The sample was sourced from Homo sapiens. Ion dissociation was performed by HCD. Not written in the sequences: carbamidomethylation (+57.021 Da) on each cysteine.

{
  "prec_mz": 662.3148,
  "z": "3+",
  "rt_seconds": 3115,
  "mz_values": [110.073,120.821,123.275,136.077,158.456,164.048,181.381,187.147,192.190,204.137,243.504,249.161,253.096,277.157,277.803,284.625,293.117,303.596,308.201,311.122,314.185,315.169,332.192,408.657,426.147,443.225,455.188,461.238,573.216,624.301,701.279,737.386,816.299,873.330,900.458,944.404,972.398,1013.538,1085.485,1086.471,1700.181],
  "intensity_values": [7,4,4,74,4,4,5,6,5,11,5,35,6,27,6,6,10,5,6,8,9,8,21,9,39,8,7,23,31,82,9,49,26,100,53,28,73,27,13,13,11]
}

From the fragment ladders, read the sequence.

At charge 3+, a precursor m/z of 662.3148 gives a neutral mass of 1983.923 Da.

The y series is read from the C-terminus and starts from water plus a proton (19.018):
y2 204.137: +185.119 = possibly G + K
y3 332.192: +128.055 = Q
y4 461.238: +129.046 = E
y5 624.301: +163.063 = Y
y6 737.386: +113.085 = L/I
y7 900.458: +163.072 = Y
y8 1013.538: +113.080 = L/I
MH+ minus the last y ion: 971.39 = a gap, left open

Reading from the N-terminal end, the b series starts at a proton (1.007):
b2 311.122: +310.115 = possibly F + Y, or M(+15.99) + Y
b3 426.147: +115.025 = D
b4 573.216: +147.069 = F
b5 701.279: +128.063 = Q
b6 816.299: +115.020 = D
b7 873.330: +57.031 = G
b8 972.398: +99.068 = V
b9 1085.485: +113.087 = L/I

Sequence with mass gaps: {310.115}DFQDGVLYLYEQ{185.119}. Any L could be I.

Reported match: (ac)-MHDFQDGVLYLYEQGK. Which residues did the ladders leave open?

(ac)-MH weighs 310.110, for the gap of 310.115.
GK weighs 185.116, for the gap of 185.119.
Its calculated mass is 1983.904 Da, and the precursor gives 1983.923.

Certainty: 99%
Annotation: b7 at 873.330, y5 at 624.301, Y immonium at 136.077, b8 at 972.398, y7 at 900.458, y6 at 737.386, b3 at 426.147, internal LY-CO at 249.161, b4 at 573.216, a8 at 944.404, y8 at 1013.538, internal LY at 277.157, b6 at 816.299, y4 at 461.238, y3 at 332.192, b9 at 1085.485, y2 at 204.137, internal YE at 293.117, b5 at 701.279, y3-H2O at 314.185, b6++ at 408.657, y4-H2O at 443.225, y3-NH3 at 315.169, b2 at 311.122, H immonium at 110.073, internal HD at 253.096